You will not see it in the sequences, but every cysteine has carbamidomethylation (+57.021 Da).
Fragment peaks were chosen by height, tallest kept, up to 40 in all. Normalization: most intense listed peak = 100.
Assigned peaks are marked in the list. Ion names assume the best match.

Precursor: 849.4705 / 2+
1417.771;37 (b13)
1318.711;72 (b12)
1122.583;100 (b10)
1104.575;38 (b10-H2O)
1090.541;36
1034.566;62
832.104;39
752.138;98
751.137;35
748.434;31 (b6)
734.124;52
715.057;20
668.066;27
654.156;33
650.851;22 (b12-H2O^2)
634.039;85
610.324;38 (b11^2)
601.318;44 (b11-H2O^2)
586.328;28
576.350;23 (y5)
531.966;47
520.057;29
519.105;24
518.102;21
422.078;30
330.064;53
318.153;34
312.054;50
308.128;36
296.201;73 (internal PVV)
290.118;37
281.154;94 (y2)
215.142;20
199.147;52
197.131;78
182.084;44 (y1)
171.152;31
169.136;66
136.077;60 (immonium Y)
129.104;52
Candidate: KIYETISEGTPVVVY
ID confidence: 90%
Modifications: none | Monoisotopic mass: 1696.8924 Da | Explained intensity: 36% | Backbone bonds with an ion: 6 of 14 | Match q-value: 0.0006 | Neutral mass: 1696.926 Da | Stretches of unproven order: K1-I6, S7-T10

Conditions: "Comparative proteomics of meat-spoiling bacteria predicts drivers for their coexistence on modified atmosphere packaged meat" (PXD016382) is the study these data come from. Sample conditions: material: bacterial cells; medium: meat simulation medium; time: exponential growth phase. Cleavage enzyme: trypsin. The spectra come from Q Exactive HF-X, and fragmentation was by HCD.